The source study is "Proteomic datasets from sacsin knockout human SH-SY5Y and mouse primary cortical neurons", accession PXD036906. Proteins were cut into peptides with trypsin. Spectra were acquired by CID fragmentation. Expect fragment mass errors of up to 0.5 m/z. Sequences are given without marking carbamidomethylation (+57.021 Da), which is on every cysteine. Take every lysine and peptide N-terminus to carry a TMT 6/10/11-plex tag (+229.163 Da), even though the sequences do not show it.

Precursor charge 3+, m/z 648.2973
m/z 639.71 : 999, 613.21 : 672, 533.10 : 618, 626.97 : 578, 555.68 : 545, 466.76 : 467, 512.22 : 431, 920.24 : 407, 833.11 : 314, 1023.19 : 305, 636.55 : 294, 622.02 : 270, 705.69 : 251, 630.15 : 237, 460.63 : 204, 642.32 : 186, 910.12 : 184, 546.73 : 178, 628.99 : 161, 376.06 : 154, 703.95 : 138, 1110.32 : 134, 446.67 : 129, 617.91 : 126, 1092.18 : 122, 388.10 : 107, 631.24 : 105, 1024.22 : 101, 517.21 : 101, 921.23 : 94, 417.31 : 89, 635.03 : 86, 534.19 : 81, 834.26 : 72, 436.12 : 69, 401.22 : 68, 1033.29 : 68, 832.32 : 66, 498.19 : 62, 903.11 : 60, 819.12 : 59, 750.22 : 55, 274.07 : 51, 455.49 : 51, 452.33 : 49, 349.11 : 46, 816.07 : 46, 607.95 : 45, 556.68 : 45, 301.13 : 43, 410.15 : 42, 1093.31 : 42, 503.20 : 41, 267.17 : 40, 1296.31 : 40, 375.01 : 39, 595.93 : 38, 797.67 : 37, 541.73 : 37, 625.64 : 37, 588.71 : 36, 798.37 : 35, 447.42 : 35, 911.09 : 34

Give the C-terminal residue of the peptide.
Arginine, R.

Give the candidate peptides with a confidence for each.
- LCCSCISWNPSSSR | 99%

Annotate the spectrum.
349.11 (y3) | 436.12 (y4) | 533.10 (y5) | 267.17 (y5^2) | 833.11 (y7) | 417.31 (y7^2) | 920.24 (y8) | 460.63 (y8^2) | 1033.29 (y9) | 517.21 (y9^2) | 503.20 (b2) | 750.22 (b4) | 910.12 (b5) | 1023.19 (b6) | 512.22 (b6^2) | 1110.32 (b7) | 555.68 (b7^2) | 1296.31 (b8) | 705.69 (b9^2) | 797.67 (b11^2) | 630.15 (y6-17) | 546.73 (b7-18^2) | 639.71 (b8-18^2) | 832.32 (b12-18^2) | 642.32 (precursor-18^3) | 534.19 (y5+i) | 631.24 (y6-17+i) | 834.26 (y7+i) | 911.09 (b5+i) | 921.23 (y8+i) | 1024.22 (b6+i)

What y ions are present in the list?
y3, y4, y5, y7, y8 and y9.

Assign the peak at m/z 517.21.
The ion y9^2 accounts for m/z 517.21: the last 9 residues (ISWNPSSSR), charge 2+.